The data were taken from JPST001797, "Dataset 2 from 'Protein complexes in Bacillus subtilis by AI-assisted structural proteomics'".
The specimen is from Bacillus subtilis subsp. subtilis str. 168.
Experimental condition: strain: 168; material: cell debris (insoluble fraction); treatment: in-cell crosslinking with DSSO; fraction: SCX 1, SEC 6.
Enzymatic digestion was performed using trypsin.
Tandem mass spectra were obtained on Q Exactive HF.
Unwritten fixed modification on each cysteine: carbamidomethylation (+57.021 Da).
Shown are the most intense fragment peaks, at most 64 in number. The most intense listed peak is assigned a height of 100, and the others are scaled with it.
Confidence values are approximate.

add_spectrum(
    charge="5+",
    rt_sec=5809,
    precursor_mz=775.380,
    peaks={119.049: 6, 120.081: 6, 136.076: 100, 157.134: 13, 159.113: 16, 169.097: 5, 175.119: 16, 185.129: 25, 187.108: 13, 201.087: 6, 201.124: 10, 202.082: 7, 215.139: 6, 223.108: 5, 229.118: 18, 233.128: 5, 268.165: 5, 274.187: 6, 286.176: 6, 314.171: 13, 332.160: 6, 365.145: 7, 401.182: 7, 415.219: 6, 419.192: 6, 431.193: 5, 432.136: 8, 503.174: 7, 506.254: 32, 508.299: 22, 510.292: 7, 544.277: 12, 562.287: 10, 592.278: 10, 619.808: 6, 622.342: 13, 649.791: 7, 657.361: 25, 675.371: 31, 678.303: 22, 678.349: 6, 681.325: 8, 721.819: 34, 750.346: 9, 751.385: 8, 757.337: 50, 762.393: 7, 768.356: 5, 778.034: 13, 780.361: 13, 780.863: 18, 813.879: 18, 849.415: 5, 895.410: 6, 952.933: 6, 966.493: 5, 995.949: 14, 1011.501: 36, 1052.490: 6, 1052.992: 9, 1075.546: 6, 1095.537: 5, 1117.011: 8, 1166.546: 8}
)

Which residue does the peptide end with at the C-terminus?
The residue is arginine (R).

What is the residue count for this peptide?
Its length is 35 residues.

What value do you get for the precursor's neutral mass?
From (m/z − 1.00728) × 5 we get 3871.864 Da.

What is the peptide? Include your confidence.
LAEFTIPAYSYVSVVELSNYLASGDGDPYENPHVR - confident

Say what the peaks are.
120.081: F immonium | 136.076: Y immonium | 157.134: a2 | 159.113: internal-VS-CO | 169.097: internal-PA | 175.119: y1 | 185.129: b2 | 187.108: internal-VS | 201.087: internal-AE | 201.124: internal-LS | 202.082: internal-SN | 215.139: internal-TI | 229.118: internal-VE | 274.187: y2 | 286.176: a3 | 314.171: b3 | 332.160: internal-PAY | 365.145: internal-SNY | 415.219: internal-SVVE | 419.192: internal-PAYS | 506.254: y8^2+ | 508.299: y4 | 544.277: b5-H2O | 562.287: b5 | 592.278: y10^2+ | 622.342: y5 | 649.791: y11^2+ | 657.361: b6-H2O | 675.371: b6 | 678.303: y12^2+ | 681.325: internal-PAYSYV | 721.819: y13^2+ | 751.385: y6 | 757.337: y14^2+ | 778.034: y21^3+ | 813.879: y15^2+ | 895.410: y16^2+ | 995.949: y18^2+ | 1011.501: y8 | 1052.490: y19^2+ | 1052.992: y19^2+ iso1 | 1075.546: b10-H2O | 1117.011: y20^2+ | 1166.546: y21^2+

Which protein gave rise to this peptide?
Coproheme decarboxylase (chdC, P39645), residues 100 to 134.